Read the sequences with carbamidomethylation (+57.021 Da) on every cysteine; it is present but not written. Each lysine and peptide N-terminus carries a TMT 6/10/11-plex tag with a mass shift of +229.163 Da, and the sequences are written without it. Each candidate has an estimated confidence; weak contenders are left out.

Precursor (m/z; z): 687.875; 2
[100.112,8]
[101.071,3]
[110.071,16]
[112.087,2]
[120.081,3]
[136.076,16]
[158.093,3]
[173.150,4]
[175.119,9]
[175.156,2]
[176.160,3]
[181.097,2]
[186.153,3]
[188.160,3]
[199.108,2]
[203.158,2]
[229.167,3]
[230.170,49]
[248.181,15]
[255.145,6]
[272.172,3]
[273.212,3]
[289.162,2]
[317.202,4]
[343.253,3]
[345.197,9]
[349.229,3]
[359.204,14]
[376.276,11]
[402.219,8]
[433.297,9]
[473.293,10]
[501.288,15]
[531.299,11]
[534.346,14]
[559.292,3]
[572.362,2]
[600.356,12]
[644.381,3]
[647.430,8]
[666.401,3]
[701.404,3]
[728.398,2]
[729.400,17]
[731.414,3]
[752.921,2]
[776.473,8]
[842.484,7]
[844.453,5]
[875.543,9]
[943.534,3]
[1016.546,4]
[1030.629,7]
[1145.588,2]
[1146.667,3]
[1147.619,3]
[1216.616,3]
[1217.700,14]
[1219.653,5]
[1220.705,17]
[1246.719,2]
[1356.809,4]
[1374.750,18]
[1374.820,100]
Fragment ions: y1+ +R at 175.12, y2+ +P at 272.17, y3+ +S at 359.20, y8+ at 844.45, b1+ +S at 317.20, b3+ +VD at 531.30, b4+ +I at 644.38, b5+ +S at 731.41, b8+ +LGD at 1016.55, y1-NH3+ at 158.09, y2-NH3+ at 255.15, precursor+ at 1374.75, imm R-NH3 at 112.09, tag ion at 230.17
Ranking: {"SVDISLGDSPR": 0.90}
Modified residues: only the fixed ones | Molecular formula: C55[13C]4H100N15[15N]O21 | Theoretical neutral mass: 1373.7353 Da | Bond coverage: 7 of 10 | Protein: Pleckstrin homology domain-containing family A member 7 (PLEKHA7, Q6IQ23) | Precursor neutral mass: 1373.735 Da

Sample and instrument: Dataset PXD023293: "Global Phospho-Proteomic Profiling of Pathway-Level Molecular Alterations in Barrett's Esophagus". The sample was sourced from Homo sapiens. Sample details: material: esophageal biopsy; multiplexed: Barrett's esophagus, paired adjacent normal and non-Barrett's control biopsies. Proteolysis was carried out with trypsin. The peptides were measured on Q Exactive HF-X. Multiply charged fragments may be listed at their singly charged m/z, since the data were charge-deconvoluted.